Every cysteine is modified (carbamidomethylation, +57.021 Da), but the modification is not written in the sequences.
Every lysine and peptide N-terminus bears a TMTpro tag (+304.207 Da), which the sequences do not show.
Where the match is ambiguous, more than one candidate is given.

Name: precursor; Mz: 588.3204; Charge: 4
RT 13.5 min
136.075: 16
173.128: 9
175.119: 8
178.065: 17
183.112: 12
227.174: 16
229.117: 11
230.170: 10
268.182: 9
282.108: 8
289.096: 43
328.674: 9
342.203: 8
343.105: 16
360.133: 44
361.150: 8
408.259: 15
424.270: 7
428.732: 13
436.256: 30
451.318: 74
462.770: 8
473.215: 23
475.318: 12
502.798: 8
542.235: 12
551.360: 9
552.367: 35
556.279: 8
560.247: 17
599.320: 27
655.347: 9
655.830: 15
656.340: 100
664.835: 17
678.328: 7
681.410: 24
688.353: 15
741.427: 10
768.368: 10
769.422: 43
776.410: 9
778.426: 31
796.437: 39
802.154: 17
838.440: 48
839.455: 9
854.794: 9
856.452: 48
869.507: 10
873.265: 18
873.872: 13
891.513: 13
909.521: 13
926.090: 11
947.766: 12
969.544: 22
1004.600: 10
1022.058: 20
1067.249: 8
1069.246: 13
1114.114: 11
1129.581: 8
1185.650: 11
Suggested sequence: MYGISLCQAILDETK (secure)
Molecular formula: C91[13C]14H174N20[15N]4O31S2; Calculated monoisotopic mass: 2349.2569 Da; Matched intensity: 64%; Bond coverage: 12 of 14; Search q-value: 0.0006; Organism: Homo sapiens; Stretches of unproven order: Q8-I10
Fragment assignments:
ion	m/z
b3	656.340
y1	451.318
b5	856.452
b5-H2O	838.440
internal CQA	360.133
b4	769.422
internal CQ	289.096
y4	796.437
y2	552.367
y4-H2O	778.426
b1	436.256
b2	599.320
y3	681.410
internal LCQA	473.215
b6	969.544
Imm-Y	136.075
internal IL	227.174
a1	408.259
y5-H2O	891.513
y5	909.521
internal LD	229.117
y6-H2O	1004.600
a4	741.427
y12-NH3^2+	839.455
y6-H2O^2+	502.798
internal ILD	342.203
b7	1129.581

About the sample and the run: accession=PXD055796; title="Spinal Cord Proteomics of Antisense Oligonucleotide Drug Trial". The sample was taken from Homo sapiens. enzyme=trypsin. Fragmentation by HCD; spectra measured on Orbitrap Astral.